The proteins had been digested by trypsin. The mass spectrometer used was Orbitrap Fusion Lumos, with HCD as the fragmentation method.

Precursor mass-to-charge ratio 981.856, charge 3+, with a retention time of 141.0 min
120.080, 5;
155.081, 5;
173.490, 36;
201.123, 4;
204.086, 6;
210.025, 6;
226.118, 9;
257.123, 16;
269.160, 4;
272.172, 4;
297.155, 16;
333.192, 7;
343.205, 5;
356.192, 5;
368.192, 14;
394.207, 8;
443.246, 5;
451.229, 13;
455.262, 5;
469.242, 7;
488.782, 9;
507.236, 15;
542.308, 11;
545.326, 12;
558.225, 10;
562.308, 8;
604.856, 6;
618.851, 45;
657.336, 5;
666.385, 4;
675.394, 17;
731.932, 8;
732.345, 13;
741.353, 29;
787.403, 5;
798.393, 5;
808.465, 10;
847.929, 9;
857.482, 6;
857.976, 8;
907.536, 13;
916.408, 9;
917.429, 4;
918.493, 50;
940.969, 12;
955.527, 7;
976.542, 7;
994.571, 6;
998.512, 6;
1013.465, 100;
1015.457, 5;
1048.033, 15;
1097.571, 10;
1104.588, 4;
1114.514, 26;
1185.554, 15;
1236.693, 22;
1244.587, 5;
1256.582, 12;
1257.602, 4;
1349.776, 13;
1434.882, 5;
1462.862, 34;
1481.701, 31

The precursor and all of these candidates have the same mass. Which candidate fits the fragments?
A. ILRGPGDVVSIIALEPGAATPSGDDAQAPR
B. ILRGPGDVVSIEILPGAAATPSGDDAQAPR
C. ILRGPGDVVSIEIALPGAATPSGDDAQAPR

B, i.e. ILRGPGDVVSIEILPGAAATPSGDDAQAPR. b and y ions that find a matching peak: 13 for A, 21 for B and 17 for C.

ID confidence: very high
Assignments:
  155.081 internal GP
  201.123 internal SI
  226.118 internal PGA
  272.172 y2
  297.155 internal QAP
  343.205 y3
  368.192 internal AQAP
  443.246 internal SIEI
  469.242 internal PGAAAT
  488.782 b10-H2O++
  507.236 y10++
  542.308 y5
  545.326 b11-H2O++
  618.851 b12++
  657.336 y6
  666.385 b13-H2O++
  675.394 b13++
  731.932 b14++
  732.345 y16-H2O++
  741.353 y16++
  808.465 b8
  907.536 b9
  916.408 y9
  994.571 b10
  1013.465 y10
  1114.514 y11
  1185.554 y12
  1236.693 b12
  1256.582 y13
  1349.776 b13
  1462.862 b14
  1481.701 y16